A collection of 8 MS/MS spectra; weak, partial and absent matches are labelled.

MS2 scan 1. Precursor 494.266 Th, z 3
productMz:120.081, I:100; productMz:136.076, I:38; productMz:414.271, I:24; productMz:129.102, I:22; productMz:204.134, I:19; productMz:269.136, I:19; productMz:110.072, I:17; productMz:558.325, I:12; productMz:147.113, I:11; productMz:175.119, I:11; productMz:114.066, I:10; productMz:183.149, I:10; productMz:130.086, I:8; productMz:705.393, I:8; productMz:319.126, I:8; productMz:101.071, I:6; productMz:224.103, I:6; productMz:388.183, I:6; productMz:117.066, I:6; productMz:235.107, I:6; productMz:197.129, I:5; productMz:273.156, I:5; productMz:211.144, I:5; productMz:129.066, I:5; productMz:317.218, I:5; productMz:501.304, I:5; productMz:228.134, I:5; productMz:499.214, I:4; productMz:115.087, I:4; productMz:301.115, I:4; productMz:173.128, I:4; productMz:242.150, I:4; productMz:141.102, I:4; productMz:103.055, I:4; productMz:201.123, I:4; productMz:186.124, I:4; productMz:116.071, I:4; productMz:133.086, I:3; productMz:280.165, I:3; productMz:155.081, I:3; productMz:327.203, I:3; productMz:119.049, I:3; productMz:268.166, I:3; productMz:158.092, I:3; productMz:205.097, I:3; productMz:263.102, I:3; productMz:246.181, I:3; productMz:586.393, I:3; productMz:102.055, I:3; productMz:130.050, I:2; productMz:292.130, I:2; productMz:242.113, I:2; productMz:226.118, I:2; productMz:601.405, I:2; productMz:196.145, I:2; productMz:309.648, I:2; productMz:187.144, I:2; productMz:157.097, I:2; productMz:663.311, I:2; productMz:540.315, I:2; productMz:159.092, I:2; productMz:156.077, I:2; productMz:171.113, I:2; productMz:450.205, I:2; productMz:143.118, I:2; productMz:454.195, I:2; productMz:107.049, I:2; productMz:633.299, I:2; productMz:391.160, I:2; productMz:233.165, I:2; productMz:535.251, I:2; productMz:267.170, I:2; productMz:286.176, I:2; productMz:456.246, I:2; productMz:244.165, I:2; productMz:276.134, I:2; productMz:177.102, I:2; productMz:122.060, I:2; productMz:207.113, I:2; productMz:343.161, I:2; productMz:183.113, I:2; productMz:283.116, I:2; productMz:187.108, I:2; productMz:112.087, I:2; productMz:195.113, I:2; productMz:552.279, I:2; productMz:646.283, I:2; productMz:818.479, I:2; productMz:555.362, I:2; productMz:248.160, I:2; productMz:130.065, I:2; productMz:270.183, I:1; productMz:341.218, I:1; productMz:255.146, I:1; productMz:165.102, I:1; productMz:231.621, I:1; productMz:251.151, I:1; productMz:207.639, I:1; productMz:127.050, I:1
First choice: (cam)-SKDFQLFGSPLGK
Match confidence: 70%
Close rivals: anything else (30%)
Labelled peaks:
* 120.081 = immonium F
* 414.271 = y4
* 129.102 = y1-H2O
* 204.134 = y2
* 558.325 = y6
* 147.113 = y1
* 183.149 = int(PL-CO)
* 130.086 = y1-NH3
* 705.393 = y7
* 101.071 = immonium Q
* 224.103 = int(GSP-H2O)
* 388.183 = b3
* 117.066 = a1
* 235.107 = int(DF-CO)
* 273.156 = b2
* 211.144 = int(PL)
* 317.218 = y3
* 501.304 = y5
* 242.150 = y5-H2O++
* 186.124 = y2-H2O
* 268.166 = int(PLG)
* 205.097 = int(FG)
* 263.102 = int(DF)
* 292.130 = int(FGS)
* 242.113 = int(GSP)
* 663.311 = b5
* 540.315 = y6-H2O
* 171.113 = int(LG)
* 143.118 = int(LG-CO)
* 391.160 = int(DFQ)
* 535.251 = b4
* 276.134 = int(FQ)
* 177.102 = int(FG-CO)
* 187.108 = y2-NH3
* 646.283 = b5-NH3
* 818.479 = y8
* 255.146 = b2-H2O
* 207.639 = y4++

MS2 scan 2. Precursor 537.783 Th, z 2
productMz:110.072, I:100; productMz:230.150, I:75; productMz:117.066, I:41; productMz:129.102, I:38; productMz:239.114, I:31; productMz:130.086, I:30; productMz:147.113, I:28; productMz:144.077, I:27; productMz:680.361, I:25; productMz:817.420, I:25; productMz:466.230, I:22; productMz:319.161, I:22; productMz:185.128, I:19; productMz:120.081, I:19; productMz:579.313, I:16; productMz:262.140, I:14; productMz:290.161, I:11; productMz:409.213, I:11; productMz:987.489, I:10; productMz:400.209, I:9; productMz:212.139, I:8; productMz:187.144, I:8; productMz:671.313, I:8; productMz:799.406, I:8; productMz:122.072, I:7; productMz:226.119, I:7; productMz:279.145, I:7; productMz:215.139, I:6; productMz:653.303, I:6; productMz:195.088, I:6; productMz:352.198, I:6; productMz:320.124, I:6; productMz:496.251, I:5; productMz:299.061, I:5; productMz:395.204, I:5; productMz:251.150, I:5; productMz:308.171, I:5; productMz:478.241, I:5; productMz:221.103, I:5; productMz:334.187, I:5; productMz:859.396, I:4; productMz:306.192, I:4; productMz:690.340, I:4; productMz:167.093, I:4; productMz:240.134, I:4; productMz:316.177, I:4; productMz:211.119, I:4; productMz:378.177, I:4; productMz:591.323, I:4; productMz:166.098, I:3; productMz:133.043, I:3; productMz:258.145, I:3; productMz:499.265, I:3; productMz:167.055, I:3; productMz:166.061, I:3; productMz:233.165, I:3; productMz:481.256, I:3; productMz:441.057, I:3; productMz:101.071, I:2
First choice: (cam)-SIHTLFGDK
Match confidence: 35%
Close rivals: (cam)-SLHTLFGDK (35%); anything else (30%)
Labelled peaks (best match):
* 110.072 = immonium H
* 230.150 = a2
* 117.066 = a1
* 129.102 = y1-H2O
* 239.114 = int(HT)
* 130.086 = y1-NH3
* 147.113 = y1
* 680.361 = y6
* 817.420 = y7
* 466.230 = y4
* 319.161 = y3
* 120.081 = immonium F
* 579.313 = y5
* 262.140 = y2
* 290.161 = y5++
* 409.213 = y7++
* 400.209 = y7-H2O++
* 187.144 = int(TL-CO)
* 799.406 = y7-H2O
* 215.139 = int(TL)
* 352.198 = int(IHT)
* 320.124 = int(FGD)
* 496.251 = b4
* 395.204 = b3
* 251.150 = int(IH)
* 478.241 = b4-H2O
* 221.103 = int(HT-H2O)
* 334.187 = int(IHT-H2O)
* 240.134 = b2-H2O
* 211.119 = int(HT-CO)
* 591.323 = b5-H2O
* 258.145 = b2
* 499.265 = int(HTLF)

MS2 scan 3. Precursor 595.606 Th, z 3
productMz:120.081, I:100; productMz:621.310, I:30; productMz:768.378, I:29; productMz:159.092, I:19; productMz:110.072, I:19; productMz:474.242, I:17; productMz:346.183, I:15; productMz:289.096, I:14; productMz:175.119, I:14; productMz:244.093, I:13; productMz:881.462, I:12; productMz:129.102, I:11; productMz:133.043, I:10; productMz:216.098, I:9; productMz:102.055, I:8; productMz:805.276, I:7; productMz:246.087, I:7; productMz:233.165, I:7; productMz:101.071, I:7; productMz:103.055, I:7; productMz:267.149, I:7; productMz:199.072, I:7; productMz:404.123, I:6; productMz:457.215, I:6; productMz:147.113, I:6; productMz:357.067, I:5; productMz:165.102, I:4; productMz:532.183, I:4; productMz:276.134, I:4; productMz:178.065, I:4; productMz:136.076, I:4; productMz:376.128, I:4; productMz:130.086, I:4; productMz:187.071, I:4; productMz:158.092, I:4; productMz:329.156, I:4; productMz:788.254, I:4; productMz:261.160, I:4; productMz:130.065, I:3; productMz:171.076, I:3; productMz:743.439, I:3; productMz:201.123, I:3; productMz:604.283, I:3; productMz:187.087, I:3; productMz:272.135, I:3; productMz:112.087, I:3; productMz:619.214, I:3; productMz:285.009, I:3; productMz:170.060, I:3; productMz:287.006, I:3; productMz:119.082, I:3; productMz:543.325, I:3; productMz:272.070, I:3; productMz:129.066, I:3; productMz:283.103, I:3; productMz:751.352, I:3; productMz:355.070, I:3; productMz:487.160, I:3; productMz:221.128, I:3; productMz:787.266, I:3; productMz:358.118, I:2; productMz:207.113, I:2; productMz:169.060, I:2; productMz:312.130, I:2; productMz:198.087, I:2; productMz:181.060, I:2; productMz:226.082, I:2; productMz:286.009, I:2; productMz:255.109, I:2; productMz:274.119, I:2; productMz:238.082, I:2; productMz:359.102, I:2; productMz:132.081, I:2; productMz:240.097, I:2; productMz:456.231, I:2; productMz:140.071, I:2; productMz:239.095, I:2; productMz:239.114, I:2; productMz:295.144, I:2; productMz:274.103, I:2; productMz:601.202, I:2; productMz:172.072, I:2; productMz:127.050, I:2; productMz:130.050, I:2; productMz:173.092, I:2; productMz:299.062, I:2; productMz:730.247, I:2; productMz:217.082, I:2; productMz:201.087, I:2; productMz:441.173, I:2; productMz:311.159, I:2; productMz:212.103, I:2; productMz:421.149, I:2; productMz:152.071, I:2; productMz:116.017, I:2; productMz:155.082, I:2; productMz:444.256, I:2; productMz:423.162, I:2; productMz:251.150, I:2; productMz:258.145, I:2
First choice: (cam)-GEC(cam)QSEGVLFFQGNR
Match confidence: 70%
Close rivals: anything else (30%)
Labelled peaks:
* 120.081 = immonium F
* 621.310 = y5
* 768.378 = y6
* 474.242 = y4
* 346.183 = y3
* 289.096 = int(C(cam)Q)
* 175.119 = y1
* 244.093 = b2
* 881.462 = y7
* 133.043 = immonium C(cam)
* 216.098 = a2
* 102.055 = immonium E
* 805.276 = b7
* 233.165 = int(LF-CO)
* 101.071 = immonium Q
* 267.149 = int(FF-CO)
* 199.072 = int(SE-H2O)
* 404.123 = b3
* 457.215 = y4-NH3
* 532.183 = b4
* 276.134 = int(FQ)
* 376.128 = a3
* 187.071 = int(EG)
* 158.092 = y1-NH3
* 329.156 = y3-NH3
* 788.254 = b7-NH3
* 261.160 = int(LF)
* 604.283 = y5-NH3
* 272.135 = y2-NH3
* 112.087 = immonium R-NH3
* 619.214 = b5
* 751.352 = y6-NH3
* 787.266 = b7-H2O
* 169.060 = int(EG-H2O)
* 226.082 = b2-H2O
* 456.231 = y4-H2O
* 295.144 = int(FF)
* 274.103 = int(SEG)
* 601.202 = b5-H2O
* 172.072 = int(GN)
* 730.247 = b6-H2O
* 217.082 = int(SE)
* 311.159 = y5++

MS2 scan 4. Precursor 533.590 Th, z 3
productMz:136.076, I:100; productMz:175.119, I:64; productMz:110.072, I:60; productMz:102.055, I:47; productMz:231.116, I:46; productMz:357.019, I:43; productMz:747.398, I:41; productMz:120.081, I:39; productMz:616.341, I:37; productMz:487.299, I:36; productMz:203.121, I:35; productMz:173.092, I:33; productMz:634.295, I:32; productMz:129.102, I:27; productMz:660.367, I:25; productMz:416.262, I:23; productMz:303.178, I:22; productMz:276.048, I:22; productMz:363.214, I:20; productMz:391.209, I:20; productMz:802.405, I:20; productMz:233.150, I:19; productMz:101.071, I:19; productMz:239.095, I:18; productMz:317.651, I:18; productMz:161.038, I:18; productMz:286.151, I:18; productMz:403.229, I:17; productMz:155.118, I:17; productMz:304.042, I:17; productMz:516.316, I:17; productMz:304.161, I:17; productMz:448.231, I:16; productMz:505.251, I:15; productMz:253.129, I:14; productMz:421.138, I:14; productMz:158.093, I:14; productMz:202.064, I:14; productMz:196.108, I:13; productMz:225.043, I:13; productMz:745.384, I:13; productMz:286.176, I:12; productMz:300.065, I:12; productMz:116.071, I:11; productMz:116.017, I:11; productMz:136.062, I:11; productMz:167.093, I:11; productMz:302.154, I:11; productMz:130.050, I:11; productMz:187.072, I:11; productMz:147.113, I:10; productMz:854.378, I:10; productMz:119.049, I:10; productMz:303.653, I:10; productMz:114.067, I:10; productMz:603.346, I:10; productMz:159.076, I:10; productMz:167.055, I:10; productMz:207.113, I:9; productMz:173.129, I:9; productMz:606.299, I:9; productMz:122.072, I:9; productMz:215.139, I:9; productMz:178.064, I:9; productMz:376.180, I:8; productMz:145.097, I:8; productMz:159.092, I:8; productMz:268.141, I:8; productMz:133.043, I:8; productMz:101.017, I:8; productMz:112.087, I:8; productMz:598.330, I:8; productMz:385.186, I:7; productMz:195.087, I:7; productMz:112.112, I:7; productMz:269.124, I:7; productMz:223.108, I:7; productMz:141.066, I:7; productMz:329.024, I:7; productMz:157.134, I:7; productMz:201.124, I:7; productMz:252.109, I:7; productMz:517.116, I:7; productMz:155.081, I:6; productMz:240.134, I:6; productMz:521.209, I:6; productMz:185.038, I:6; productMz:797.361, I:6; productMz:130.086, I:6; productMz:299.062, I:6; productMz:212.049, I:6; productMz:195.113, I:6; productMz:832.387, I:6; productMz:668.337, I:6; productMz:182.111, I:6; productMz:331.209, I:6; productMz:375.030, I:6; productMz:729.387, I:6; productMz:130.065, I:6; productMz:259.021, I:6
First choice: (+26)-IGGHGGEYGEEALQR
Match confidence: 85%
Close rivals: anything else (15%)
Labelled peaks:
* 136.076 = immonium Y
* 175.119 = y1
* 110.072 = immonium H
* 102.055 = immonium E
* 616.341 = y5
* 487.299 = y4
* 634.295 = b7
* 416.262 = y3
* 303.178 = y2
* 363.214 = a4
* 391.209 = b4
* 802.405 = y7
* 101.071 = immonium Q
* 317.651 = b7++
* 286.151 = y2-NH3
* 448.231 = b5
* 505.251 = b6
* 253.129 = b6++
* 158.093 = y1-NH3
* 196.108 = b4++
* 745.384 = y6
* 854.378 = b9
* 606.299 = a7
* 112.087 = immonium R-NH3
* 598.330 = y5-H2O
* 112.112 = a1
* 252.109 = int(GGH)
* 797.361 = b8

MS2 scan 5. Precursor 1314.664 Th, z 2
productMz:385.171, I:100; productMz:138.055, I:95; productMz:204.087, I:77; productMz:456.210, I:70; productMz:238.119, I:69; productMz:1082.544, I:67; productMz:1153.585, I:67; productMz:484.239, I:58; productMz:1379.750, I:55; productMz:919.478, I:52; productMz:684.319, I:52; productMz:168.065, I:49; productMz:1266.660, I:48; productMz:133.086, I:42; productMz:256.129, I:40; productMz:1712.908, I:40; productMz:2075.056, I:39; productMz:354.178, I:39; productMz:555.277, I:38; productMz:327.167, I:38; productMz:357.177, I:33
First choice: APSAEVEMTAYVLLAYLTSASSRPT
Match confidence: 90%
Labelled peaks:
* 385.171 = int(PSAE)
* 456.210 = b5
* 238.119 = b3-H2O
* 1082.544 = y10
* 1153.585 = y11
* 484.239 = int(PSAEV)
* 1379.750 = y13
* 919.478 = y9
* 684.319 = b7
* 1266.660 = y12
* 256.129 = b3
* 1712.908 = y16
* 555.277 = b6
* 327.167 = b4

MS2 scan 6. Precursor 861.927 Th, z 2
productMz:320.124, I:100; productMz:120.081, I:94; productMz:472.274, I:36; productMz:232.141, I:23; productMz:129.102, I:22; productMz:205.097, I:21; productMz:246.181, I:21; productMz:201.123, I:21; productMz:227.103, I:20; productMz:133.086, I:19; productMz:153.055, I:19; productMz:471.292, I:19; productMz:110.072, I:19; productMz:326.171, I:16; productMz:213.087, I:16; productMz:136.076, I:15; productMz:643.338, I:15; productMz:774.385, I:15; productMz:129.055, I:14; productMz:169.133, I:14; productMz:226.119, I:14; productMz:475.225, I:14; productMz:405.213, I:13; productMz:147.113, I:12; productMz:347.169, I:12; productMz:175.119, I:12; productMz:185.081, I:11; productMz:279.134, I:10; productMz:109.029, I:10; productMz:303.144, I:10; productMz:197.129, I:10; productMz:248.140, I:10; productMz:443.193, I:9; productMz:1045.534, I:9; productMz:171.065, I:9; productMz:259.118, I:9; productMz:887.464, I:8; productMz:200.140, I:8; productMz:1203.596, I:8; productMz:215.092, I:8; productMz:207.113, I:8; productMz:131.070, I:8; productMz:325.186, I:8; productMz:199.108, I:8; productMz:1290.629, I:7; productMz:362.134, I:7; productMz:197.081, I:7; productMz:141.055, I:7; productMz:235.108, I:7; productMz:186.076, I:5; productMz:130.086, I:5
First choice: FGDLSSASAIMGNPQ(deam)VK
Match confidence: 70%
Close rivals: FGDLSSASAIMGN(deam)PQVK (20%)
Labelled peaks (best match):
* 320.124 = b3
* 120.081 = immonium F
* 472.274 = y4
* 129.102 = y1-H2O
* 205.097 = b2
* 246.181 = y2
* 201.123 = int(LS)
* 227.103 = int(PQ(deam))
* 326.171 = int(PQ(deam)V)
* 643.338 = y6
* 774.385 = y7
* 147.113 = y1
* 1045.534 = y10
* 887.464 = y8
* 1203.596 = y12
* 199.108 = int(PQ(deam)-CO)
* 1290.629 = y13
* 130.086 = y1-NH3

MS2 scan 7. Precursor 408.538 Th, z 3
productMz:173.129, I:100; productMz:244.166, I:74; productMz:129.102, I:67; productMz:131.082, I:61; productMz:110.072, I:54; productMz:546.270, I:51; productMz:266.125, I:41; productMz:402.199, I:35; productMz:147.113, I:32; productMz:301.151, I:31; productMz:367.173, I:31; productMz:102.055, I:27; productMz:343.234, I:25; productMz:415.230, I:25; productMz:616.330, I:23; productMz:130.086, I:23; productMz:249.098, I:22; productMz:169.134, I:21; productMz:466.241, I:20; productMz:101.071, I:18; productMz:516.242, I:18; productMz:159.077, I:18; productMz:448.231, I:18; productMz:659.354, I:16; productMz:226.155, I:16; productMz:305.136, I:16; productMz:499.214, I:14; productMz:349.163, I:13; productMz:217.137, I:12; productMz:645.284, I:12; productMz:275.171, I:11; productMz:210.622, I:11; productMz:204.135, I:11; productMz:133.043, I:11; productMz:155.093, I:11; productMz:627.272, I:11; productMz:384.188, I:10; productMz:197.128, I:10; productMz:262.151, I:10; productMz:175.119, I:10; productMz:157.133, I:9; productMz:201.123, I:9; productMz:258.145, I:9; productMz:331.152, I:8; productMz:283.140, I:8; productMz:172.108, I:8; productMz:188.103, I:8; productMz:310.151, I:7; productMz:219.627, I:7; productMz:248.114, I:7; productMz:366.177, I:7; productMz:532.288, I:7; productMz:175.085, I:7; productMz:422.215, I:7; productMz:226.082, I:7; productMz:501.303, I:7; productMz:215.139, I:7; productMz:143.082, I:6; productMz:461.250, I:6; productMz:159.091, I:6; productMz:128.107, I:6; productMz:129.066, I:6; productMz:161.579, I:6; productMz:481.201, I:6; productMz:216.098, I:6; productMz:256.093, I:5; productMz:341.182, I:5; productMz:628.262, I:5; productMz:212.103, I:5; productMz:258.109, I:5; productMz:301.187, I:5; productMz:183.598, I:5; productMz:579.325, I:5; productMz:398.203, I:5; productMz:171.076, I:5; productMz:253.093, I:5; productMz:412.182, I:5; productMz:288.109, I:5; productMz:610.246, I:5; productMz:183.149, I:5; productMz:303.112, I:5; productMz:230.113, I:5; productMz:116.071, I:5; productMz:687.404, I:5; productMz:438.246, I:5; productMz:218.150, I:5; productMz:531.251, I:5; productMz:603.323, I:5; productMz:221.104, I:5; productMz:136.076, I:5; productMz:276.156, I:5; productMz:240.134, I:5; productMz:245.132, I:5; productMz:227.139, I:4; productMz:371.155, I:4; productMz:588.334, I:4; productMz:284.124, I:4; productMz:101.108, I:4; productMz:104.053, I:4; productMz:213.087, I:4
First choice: HQTVLENTN(-nh3)GK
Match confidence: 75%
Close rivals: anything else (25%)
Labelled peaks:
* 129.102 = y1-H2O
* 110.072 = immonium H
* 266.125 = b2
* 402.199 = y4
* 147.113 = y1
* 301.151 = y3
* 367.173 = b3
* 102.055 = immonium E
* 130.086 = y1-NH3
* 249.098 = b2-NH3
* 466.241 = b4
* 101.071 = immonium Q
* 516.242 = y5
* 448.231 = b4-H2O
* 499.214 = y5-NH3
* 349.163 = b3-H2O
* 645.284 = y6
* 204.135 = y2
* 627.272 = y6-H2O
* 384.188 = y4-H2O
* 283.140 = y3-H2O
* 248.114 = b2-H2O
* 175.085 = b3-H2O++
* 256.093 = int(TN(-nh3)G)
* 628.262 = y6-NH3
* 579.325 = b5
* 438.246 = a4
* 284.124 = y3-NH3
* 101.108 = immonium K

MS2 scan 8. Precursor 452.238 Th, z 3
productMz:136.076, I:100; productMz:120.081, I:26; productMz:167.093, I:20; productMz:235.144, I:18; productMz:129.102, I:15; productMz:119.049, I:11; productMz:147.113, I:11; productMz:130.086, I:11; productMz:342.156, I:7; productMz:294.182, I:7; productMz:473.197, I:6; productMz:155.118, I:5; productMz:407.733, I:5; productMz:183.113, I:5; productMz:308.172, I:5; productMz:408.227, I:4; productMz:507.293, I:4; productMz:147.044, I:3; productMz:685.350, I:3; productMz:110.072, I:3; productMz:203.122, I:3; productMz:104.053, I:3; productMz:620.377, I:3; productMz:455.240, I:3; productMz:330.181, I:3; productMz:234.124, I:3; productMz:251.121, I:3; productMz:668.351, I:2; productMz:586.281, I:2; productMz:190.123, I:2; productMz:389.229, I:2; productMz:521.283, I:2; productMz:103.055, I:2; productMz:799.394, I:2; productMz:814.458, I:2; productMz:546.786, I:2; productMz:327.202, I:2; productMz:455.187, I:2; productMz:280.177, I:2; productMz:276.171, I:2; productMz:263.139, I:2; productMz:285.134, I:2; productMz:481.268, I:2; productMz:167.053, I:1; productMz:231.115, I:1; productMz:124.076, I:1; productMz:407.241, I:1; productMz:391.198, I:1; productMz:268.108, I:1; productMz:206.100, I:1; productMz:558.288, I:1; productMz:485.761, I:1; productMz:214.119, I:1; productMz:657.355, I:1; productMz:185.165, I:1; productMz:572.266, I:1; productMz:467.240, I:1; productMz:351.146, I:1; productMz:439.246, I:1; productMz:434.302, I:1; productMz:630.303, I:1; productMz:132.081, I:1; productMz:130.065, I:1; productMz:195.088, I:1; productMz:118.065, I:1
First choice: YVMFH(cam)LVNFK
Match confidence: 90%
Labelled peaks:
* 136.076 = immonium Y
* 120.081 = immonium F
* 235.144 = a2
* 129.102 = y1-H2O
* 147.113 = y1
* 130.086 = y1-NH3
* 342.156 = int(FH(cam))
* 294.182 = y2
* 473.197 = int(MFH(cam))
* 407.733 = y6++
* 308.172 = int(H(cam)L)
* 408.227 = y3
* 507.293 = y4
* 110.072 = immonium H
* 203.122 = int(VM-CO)
* 104.053 = immonium M
* 620.377 = y5
* 455.240 = int(FH(cam)L)
* 586.281 = int(MFH(cam)L)
* 521.283 = int(H(cam)LVN)
* 814.458 = y6
* 546.786 = y8++
* 327.202 = int(LVN)
* 280.177 = int(H(cam)L-CO)
* 276.171 = y2-H2O
* 263.139 = b2
* 481.268 = y7++
* 231.115 = int(VM)
* 407.241 = int(H(cam)LV)
* 391.198 = y3-NH3
* 214.119 = int(VN)
* 572.266 = int(VMFH(cam))

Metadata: Organism of origin: Rattus norvegicus. Proteolytic enzyme: trypsin.